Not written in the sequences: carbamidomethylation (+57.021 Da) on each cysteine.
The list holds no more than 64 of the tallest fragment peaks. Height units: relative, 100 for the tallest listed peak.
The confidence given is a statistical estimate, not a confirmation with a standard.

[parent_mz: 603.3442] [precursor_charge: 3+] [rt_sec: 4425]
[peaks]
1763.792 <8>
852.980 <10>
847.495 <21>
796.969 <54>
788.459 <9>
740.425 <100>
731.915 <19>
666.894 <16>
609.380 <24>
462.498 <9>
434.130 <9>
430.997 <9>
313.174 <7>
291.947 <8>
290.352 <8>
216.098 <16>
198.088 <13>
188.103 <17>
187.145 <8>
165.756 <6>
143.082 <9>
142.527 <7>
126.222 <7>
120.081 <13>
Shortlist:
#1 NTIFDAKRLIGRKFE - highly likely, 90%
Modified residues: none
Chemical formula: C82H134N24O22
Explained intensity: 74%
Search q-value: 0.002
Fragment annotation:
120.08 imm(F)
188.10 a2
198.09 b2-H2O
216.10 b2
609.38 y10^2+
666.89 y11^2+
731.92 y12-NH3^2+
740.43 y12^2+
788.46 y13-NH3^2+
796.97 y13^2+
847.50 y14^2+

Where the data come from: Protease used: Asp-N. The spectra come from Orbitrap Exploris 480, and fragmentation was by HCD.